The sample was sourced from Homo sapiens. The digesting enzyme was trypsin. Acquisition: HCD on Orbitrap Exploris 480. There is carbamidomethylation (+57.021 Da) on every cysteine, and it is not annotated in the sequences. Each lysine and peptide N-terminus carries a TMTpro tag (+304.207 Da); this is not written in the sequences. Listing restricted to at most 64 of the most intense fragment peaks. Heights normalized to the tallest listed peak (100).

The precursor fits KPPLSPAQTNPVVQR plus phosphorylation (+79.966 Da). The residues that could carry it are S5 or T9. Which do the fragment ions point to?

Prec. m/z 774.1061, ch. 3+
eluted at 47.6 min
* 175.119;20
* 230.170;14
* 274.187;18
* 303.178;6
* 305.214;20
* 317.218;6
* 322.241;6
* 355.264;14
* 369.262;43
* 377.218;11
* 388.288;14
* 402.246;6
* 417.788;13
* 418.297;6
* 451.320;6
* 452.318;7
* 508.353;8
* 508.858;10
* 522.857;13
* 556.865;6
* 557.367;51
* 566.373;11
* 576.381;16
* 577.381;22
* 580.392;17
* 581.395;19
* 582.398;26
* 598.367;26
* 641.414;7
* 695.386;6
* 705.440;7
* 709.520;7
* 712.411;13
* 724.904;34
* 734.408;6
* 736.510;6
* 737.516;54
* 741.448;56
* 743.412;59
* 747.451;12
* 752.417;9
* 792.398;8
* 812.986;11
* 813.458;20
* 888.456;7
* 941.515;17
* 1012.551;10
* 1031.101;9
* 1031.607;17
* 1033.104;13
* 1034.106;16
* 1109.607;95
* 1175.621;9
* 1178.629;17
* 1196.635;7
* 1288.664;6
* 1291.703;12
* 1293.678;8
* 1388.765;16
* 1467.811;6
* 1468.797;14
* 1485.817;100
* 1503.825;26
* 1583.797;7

On the basis of y7 at 813.458, y8 at 941.515 and y10 at 1109.607, the site that fits is S5, not T9. The modification is assigned to S5: KPPLS(+79.97)PAQTNPVVQR.

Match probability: 99%
Fragment ions: 1485.817 y14-H3PO4 | 1109.607 y10 | 743.412 y14-H3PO4^2 | 741.448 precursor-H3PO4^3 | 737.516 b1 | 557.367 b5-H3PO4^2 | 369.262 b1^2 | 598.367 y5 | 175.119 y1 | 813.458 y7 | 305.214 whole tag | 1178.629 y11-H3PO4 | 941.515 y8 | 1388.765 y13-H3PO4 | 522.857 b4^2 | 712.411 y6 | 417.788 b2^2 | 1291.703 y12-H3PO4 | 812.986 b10-H3PO4^2 | 1012.551 y9 | 792.398 y14^2 | 709.520 a1 | 641.414 b7-H3PO4^2 | 705.440 b8-H3PO4^2 | 1583.797 y14 | 402.246 y3 | 695.386 y6-NH3 | 303.178 y2